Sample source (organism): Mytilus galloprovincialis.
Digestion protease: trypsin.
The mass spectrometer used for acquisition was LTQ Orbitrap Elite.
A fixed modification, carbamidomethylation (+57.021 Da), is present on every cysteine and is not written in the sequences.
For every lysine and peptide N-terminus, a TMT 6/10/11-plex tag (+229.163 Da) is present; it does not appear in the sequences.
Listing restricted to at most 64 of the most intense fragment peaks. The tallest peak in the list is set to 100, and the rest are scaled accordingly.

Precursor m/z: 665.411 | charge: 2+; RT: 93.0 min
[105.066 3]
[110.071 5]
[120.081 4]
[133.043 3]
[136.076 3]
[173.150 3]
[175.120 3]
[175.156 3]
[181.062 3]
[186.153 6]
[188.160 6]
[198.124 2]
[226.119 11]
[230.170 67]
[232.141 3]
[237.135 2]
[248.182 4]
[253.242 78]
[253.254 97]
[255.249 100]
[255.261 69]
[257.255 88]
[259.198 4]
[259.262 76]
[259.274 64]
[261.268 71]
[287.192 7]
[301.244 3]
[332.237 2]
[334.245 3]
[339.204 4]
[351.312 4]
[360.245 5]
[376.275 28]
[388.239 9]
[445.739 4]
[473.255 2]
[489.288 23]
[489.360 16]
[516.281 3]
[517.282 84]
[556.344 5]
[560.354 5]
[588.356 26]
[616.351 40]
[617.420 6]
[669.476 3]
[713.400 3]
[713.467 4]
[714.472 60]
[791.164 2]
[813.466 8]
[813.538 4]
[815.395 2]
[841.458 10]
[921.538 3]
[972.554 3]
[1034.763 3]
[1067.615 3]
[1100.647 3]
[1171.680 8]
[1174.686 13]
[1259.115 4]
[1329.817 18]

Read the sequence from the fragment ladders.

Precursor neutral mass is 1328.807 Da (m/z 665.411, charge state 2+).

y ladder (C-terminus first), start = water + proton (19.018):
y1 376.275: +357.257 = K(+229.16)
y2 489.360: +113.085 = L/I
y3 617.420: +128.060 = Q
y4 714.472: +97.052 = P
y5 813.538: +99.066 = V
Whole peptide (MH+) minus the last y ion: 516.28 = a gap consistent with T + W, after taking off the terminal +229.16

Beginning at a proton (1.007), read the b ions from the N-terminus:
b1 287.192: +286.185 = G with the terminal +229.16
b2 388.239: +101.047 = T
b3 517.282: +129.043 = E
b4 616.351: +99.069 = V
b5 713.400: +97.049 = P
b6 841.458: +128.058 = Q
How far from the last b ion to MH+ minus water? 470.35 = a gap consistent with K(+229.16) + L/I

Matched to GTEVPQLK, 1328.807 Da calc. Caveat: nothing in these steps tells L from I.

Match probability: 0.99
Explained peaks: 376.275 y1 | 489.360 y2 | 617.420 y3 | 714.472 y4 | 813.538 y5 | 287.192 b1 | 388.239 b2 | 517.282 b3 | 616.351 b4 | 713.400 b5 | 841.458 b6 | 259.198 a1 | 360.245 a2 | 489.288 a3 | 588.356 a4 | 813.466 a6 | 1329.817 precursor | 339.204 int(PQL) | 230.170 cleaved tag